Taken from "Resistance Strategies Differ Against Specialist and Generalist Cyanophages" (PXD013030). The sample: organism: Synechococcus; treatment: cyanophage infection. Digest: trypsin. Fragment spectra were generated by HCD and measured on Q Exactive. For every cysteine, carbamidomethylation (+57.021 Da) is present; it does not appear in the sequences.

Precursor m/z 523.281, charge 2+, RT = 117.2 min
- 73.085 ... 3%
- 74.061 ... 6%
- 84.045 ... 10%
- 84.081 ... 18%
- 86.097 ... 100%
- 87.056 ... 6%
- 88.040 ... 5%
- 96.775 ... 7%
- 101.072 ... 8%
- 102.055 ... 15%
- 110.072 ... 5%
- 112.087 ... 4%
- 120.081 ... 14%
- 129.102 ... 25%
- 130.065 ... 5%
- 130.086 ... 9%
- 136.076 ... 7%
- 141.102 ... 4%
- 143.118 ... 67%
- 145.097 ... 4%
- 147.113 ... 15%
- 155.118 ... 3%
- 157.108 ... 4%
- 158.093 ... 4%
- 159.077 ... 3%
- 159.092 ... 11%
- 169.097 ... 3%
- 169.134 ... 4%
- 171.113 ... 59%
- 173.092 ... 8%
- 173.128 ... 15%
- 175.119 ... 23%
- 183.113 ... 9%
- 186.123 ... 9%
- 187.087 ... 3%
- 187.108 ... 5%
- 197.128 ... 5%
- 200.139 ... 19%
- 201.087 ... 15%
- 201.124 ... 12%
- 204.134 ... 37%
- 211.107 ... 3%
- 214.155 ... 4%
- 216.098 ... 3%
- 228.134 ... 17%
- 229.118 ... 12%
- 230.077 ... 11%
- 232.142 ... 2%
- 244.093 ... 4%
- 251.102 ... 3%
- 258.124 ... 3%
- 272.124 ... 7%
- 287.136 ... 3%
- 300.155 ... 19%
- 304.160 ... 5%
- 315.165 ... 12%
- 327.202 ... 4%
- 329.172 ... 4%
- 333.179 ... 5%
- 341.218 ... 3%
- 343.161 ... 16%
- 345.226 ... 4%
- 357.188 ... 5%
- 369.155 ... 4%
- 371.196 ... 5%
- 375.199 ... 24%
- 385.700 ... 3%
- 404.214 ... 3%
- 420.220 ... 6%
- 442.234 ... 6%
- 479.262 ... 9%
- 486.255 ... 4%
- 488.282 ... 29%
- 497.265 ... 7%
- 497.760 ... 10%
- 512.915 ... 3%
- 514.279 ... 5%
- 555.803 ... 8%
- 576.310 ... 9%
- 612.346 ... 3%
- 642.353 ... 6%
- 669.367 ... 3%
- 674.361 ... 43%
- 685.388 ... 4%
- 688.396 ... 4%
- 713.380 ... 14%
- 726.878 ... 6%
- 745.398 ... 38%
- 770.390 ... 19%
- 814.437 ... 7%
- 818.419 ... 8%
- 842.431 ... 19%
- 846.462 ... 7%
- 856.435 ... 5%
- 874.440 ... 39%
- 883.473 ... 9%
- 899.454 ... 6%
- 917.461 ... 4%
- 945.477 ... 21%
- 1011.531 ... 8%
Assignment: VAEAWLAER with an M+1 precursor (90%)
Elemental formula: C47H73N13O14
Monoisotopic mass: 1043.5400 Da
Share of listed intensity explained: 50%
Stretches of unproven order: none
Fragment matches:
* 86.097 = imm. L/I
* 143.118 = a2
* 171.113 = b2
* 674.361 = y5
* 874.440 = y7
* 745.398 = y6
* 488.282 = y4
* 375.199 = y3
* 175.119 = y1
* 945.477 = y8
* 300.155 = b3
* 201.087 = int AE
* 102.055 = imm. E
* 159.092 = imm. W
* 84.045 = imm. E-H2O
* 173.092 = int AE-CO
* 272.124 = int AEA
* 304.160 = y2
* 856.435 = y7-H2O
* 371.196 = b4
* 357.188 = y3-H2O
* 158.093 = y1-NH3
* 329.172 = y5-NH3++
* 157.108 = y1-H2O
* 112.087 = imm. R-NH3
* 258.124 = int AW
* 287.136 = y2-NH3
Probably mixed in: RLWWAEGK/2 at m/z 523.28, with y1 147.113, y2 204.134, y3 333.179, y4 404.214, b4 642.353, b6 842.431, b7 899.454